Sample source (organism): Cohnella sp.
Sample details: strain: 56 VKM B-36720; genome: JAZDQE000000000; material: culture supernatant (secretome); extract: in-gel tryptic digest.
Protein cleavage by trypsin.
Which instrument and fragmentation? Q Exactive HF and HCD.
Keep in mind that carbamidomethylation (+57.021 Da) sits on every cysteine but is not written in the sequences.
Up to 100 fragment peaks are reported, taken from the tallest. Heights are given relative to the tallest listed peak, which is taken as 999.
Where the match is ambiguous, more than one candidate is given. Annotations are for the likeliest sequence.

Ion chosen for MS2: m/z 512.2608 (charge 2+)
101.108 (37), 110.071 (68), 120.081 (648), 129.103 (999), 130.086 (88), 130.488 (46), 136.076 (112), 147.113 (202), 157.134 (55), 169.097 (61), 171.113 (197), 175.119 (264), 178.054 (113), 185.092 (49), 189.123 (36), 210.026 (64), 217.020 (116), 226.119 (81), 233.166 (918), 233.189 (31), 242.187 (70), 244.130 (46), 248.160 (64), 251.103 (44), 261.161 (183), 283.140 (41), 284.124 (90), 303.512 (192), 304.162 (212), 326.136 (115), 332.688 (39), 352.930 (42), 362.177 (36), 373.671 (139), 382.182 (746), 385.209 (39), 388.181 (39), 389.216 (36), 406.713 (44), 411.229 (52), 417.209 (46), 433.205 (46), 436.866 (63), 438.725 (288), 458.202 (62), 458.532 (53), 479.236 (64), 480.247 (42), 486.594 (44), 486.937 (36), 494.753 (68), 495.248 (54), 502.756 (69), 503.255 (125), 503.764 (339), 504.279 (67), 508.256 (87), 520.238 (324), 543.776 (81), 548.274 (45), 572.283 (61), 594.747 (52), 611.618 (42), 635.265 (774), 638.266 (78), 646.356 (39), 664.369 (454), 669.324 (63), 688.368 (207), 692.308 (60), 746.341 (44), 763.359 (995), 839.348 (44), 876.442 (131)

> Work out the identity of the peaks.
y1 (175.119), y2 (304.162), y3 (433.205), y4 (520.238), y5 (635.265), y6 (763.359), y6²⁺ (382.182), y7 (876.442), y7²⁺ (438.725), b2 (261.161), b4 (504.279), y6-NH3 (746.341), y6-NH3²⁺ (373.671), b4-NH3²⁺ (244.130), a2 (233.166), precursor-H2O²⁺ (503.255), internal LK (242.187), imm. K (101.108), imm. F (120.081)

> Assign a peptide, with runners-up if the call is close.
FLKDSEER - 99%